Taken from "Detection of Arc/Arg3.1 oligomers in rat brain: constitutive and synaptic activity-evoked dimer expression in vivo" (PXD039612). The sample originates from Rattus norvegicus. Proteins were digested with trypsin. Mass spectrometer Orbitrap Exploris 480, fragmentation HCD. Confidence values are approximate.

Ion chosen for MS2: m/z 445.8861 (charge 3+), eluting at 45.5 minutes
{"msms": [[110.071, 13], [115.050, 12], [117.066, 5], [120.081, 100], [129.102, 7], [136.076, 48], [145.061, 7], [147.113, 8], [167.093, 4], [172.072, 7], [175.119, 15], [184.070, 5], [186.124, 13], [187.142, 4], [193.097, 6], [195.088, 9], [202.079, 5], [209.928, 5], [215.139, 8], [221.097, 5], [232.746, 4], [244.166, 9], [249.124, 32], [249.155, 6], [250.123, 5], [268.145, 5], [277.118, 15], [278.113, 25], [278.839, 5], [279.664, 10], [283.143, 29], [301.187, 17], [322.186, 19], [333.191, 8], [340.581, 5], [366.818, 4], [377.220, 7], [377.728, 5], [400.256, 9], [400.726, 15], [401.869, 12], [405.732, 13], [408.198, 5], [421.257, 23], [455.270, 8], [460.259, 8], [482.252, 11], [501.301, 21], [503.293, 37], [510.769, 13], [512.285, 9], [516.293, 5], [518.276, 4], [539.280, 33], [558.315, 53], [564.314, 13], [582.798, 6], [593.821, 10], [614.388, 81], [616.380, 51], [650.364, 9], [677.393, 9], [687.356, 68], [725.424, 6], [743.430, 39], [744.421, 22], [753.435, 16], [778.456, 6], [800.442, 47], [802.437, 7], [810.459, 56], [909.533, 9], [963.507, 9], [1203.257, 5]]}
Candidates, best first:
  GGGSGGYLEHVFR 0.99
PTMs: none
Calculated monoisotopic mass: 1334.6367 Da
Explained intensity: 43%
Cleavages seen: 11 of 12
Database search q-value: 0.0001
Protein match: Cytosolic iron-sulfur assembly component 3 (Ciao3, Q5BK18)
Protein positions: 313-325
Taxon: Rattus norvegicus
Order taken from the database: none
Matched peaks:
110.071  imm(H)
115.050  b2
117.066  int GS-CO
120.081  imm(F)
136.076  imm(Y)
145.061  int GS
172.072  b3
175.119  y1
278.113  int GGY
279.664  y4 2+
322.186  y2
400.726  y6 2+
421.257  y3
482.252  y7 2+
510.769  y8 2+
539.280  y9 2+
558.315  y4
582.798  y10 2+
687.356  y5
800.442  y6
963.507  y7
Probably mixed in: FEITVGPK [z=2] - y1 147.113, y2 244.166, b2 277.118, y3 301.187, y4 400.256, y5 501.301, y6 614.388, y7 743.430